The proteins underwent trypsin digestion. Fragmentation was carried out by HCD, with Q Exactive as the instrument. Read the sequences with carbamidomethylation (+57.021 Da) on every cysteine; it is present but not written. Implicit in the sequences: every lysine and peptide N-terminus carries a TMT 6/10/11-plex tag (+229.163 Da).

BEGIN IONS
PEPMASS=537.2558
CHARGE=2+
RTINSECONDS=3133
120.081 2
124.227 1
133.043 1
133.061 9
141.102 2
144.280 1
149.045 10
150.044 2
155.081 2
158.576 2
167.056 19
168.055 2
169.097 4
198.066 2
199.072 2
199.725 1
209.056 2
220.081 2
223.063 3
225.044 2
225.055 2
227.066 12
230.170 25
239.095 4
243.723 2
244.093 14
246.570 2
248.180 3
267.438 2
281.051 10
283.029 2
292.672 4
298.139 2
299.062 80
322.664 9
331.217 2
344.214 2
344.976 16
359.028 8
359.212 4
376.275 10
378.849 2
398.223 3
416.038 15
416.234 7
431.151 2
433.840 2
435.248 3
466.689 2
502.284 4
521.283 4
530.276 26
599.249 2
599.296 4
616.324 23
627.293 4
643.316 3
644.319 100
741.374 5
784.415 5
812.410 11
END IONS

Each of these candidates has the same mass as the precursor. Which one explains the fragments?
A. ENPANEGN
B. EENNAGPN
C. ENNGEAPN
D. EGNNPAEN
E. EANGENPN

Candidate D. b and y ion matches: 2 for A, 2 for B, 3 for C, 7 for D and 2 for E.

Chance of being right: 0.99
Identified fragments: b(4) at 644.319, b(3) at 530.276, whole tag at 230.170, a(4) at 616.324, y(2)-H2O at 244.093, b(6) at 812.410, y(1) at 133.061, b(2) at 416.234, b(5) at 741.374, a(6) at 784.415, b(4)-NH3 at 627.293, a(3) at 502.284, b(1) at 359.212, b(2)-H2O at 398.223, a(1) at 331.217, internal PAE at 298.139